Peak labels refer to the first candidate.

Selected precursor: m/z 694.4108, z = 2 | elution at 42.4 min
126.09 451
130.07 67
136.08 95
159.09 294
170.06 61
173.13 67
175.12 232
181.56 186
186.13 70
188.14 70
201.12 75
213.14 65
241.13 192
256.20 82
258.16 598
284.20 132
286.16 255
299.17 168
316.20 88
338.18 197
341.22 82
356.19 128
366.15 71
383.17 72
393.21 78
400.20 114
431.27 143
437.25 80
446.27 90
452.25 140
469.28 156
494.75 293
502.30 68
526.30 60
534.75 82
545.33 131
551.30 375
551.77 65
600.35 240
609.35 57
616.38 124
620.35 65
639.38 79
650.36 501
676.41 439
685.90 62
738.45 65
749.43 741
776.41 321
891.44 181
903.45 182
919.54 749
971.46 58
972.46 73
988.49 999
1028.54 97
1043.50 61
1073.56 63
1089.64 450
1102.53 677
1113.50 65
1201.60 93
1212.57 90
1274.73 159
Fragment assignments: 175.12 [y1], 338.18 [y2], 437.25 [y3], 551.30 [y4], 650.36 [y5], 749.43 [y6], 919.54 [y7], 1089.64 [y8], 545.33 [y8++], 609.35 [y9++], 1274.73 [y10], 299.17 [b3], 469.28 [b4], 639.38 [b5], 738.45 [b6], 452.25 [b4-NH3], 685.90 [precursor-NH3++], 356.19 [int(GQK[Acetyl])], 526.30 [int(GQK[Acetyl]K[Acetyl])], 126.09 [K(ac)-NH3 immonium], 136.08 [Y immonium]
Sequence: IGQK[Acetyl]K[Acetyl]VVNVYR, 0.90
Modified residues: acetylation on K4 and acetylation on K5 | Monoisotopic mass: 1386.7983 Da | Error: +6.3 ppm | Explained intensity: 41% | Cleavages seen: 10 of 10 | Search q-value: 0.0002 | Neutral mass: 1386.807 Da | Order not shown by the fragments: none

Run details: Sample from Saccharomyces cerevisiae. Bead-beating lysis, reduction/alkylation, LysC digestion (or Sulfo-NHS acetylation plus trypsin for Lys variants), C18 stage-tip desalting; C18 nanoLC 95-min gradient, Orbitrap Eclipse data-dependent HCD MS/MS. Sample conditions: material: cells; medium: medium lacking leucine and uracil. For digestion, trypsin was used. The instrument in this experiment was Orbitrap Eclipse; ions were fragmented by HCD.